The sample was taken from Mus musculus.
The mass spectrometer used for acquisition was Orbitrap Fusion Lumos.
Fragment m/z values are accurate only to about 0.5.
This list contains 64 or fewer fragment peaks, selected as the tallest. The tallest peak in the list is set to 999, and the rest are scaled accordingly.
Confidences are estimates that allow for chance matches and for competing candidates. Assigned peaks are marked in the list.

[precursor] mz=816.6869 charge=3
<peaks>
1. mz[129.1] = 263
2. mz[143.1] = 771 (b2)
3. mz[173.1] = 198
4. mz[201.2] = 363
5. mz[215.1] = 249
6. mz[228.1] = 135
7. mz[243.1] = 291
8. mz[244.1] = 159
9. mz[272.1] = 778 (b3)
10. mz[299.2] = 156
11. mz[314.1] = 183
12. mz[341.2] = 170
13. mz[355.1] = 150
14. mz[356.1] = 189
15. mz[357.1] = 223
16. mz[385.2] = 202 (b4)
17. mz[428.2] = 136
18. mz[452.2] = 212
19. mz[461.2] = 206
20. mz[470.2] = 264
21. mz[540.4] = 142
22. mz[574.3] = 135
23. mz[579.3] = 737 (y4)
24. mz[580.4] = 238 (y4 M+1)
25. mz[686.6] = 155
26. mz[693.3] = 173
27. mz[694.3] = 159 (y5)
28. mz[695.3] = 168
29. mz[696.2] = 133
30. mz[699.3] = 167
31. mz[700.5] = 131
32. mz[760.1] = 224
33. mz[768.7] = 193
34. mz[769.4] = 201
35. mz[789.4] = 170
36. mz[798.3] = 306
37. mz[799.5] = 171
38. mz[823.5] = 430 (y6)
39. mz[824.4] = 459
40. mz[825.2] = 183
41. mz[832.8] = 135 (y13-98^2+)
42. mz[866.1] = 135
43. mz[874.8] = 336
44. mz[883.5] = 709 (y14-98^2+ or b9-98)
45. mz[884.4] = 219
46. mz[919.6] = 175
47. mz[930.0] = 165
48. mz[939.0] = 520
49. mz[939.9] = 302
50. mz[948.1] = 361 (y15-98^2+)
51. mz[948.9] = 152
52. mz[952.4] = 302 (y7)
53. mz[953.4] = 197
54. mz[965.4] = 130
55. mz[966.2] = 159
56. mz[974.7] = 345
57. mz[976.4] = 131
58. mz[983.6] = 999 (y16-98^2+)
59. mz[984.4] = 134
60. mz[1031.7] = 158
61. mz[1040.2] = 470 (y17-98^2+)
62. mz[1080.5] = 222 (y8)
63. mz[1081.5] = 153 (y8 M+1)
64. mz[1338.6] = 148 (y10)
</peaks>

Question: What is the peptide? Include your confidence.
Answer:
1. AAELAETQS[+79.9663]EEEKEEDFREK | 0.95